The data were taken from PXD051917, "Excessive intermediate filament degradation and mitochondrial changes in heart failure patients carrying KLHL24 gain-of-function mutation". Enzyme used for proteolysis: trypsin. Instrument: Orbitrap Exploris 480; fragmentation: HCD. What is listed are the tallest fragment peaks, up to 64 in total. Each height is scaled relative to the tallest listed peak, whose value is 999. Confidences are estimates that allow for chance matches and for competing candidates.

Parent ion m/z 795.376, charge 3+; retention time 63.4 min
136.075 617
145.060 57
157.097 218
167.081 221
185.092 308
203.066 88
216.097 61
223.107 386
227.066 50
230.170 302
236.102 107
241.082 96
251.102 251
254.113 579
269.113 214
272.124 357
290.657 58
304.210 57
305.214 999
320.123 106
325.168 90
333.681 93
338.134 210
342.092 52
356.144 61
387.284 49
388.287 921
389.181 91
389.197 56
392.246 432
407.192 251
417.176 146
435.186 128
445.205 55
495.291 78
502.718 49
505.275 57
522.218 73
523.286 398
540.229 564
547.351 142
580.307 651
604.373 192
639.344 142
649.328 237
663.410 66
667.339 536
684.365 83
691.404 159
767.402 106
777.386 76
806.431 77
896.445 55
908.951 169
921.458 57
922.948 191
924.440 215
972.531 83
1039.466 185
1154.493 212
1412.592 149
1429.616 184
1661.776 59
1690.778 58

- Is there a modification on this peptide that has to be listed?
  Yes. Mods: a TMTpro tag on the N-terminus and a TMTpro tag on K12.

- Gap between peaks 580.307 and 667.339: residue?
  The gap is 87.032, which matches serine (S), residue mass 87.032.

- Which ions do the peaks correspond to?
  269.113: y2 +YS, 356.144: y3 +S, 540.229: y5 +PS, 972.531: y6 +K[+304.2071], 392.246: b1 +[+304.2071]-S, 523.286: b2 +M, 580.307: b3 +G, 667.339: b4 +S, 924.440: b6 +QE, 1039.466: b7 +D, 1154.493: b8 +D, 1412.592: b11 +SGN, 922.948: b12^2 +K[+304.2071], 251.102: y2-18, 338.134: y3-18, 522.218: y5-18, 505.275: b2-18, 649.328: b4-18, 777.386: b5-18, 495.291: a2, 639.344: a4, 896.445: a6, 145.060: GS internal, 157.097: PS-28 internal, 167.081: PS-18 internal, 185.092: PS internal, 203.066: DS internal, 216.097: SQ internal, 254.113: PSS-18 internal, 272.124: PSS internal, 435.186: PSSY internal, 547.351: NK[+304.2071] internal, 604.373: GNK[+304.2071] internal, 691.404: SGNK[+304.2071] internal, 136.075: imm(Y), 305.214: tag ion

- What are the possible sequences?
  [+304.2071]-SMGSQEDDSGNK[+304.2071]PSSYS (confidence 99%)

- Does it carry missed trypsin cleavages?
  No site was missed.

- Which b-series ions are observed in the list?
  b1, b2, b3, b4, b6, b7, b8, b11 and b12.